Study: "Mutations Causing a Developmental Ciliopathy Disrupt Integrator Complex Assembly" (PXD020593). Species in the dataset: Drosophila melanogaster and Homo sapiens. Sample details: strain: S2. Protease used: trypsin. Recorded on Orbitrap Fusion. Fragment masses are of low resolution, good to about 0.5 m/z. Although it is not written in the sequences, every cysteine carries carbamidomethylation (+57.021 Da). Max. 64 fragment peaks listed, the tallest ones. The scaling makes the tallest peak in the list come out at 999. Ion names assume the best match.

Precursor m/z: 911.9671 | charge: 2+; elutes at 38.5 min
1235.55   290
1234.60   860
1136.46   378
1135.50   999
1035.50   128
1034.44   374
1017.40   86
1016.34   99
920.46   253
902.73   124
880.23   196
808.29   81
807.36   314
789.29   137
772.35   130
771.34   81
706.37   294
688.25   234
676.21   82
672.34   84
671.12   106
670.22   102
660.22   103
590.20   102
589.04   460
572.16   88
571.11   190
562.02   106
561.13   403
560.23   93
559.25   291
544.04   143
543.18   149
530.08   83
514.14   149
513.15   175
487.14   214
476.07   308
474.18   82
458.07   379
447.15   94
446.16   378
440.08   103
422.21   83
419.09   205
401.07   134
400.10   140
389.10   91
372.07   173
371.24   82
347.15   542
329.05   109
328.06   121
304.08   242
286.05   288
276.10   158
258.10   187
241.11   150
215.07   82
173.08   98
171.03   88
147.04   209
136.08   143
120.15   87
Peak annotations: 120.15 [Imm-F], 147.04 [y1], 173.08 [b2], 258.10 [y2-18], 276.10 [y2], 286.05 [b3-18], 304.08 [b3], 347.15 [y3], 419.09 [b4], 446.16 [y4], 447.15 [y4 isotope], 458.07 [b5-18], 476.07 [b5], 559.25 [y5], 560.23 [y5 isotope], 561.13 [a6], 571.11 [b6-18], 589.04 [b6], 590.20 [b6 isotope], 660.22 [a7], 670.22 [b7-18], 671.12 [b7-17], 688.25 [b7], 706.37 [y6], 771.34 [b8-18], 789.29 [b8], 807.36 [y7], 808.29 [y7 isotope], 920.46 [y8], 1016.34 [b10], 1034.44 [y9], 1035.50 [y9 isotope], 1135.50 [y10], 1136.46 [y10 isotope], 1234.60 [y11], 1235.55 [y11 isotope]
Peptide matches:
1. DGMN[Deamidated]GIVTNLTFLVAEK | firm, 99%
Modifications: deamidation on N4
Error: +0.8 ppm
Share of listed intensity explained: 74%
Bond coverage: 15 of 16
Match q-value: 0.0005
From protein: Integrator complex subunit 3 (IntS3, Q7PLS8)
Taxon: Drosophila melanogaster
Residues whose order the peaks leave open: D1-G2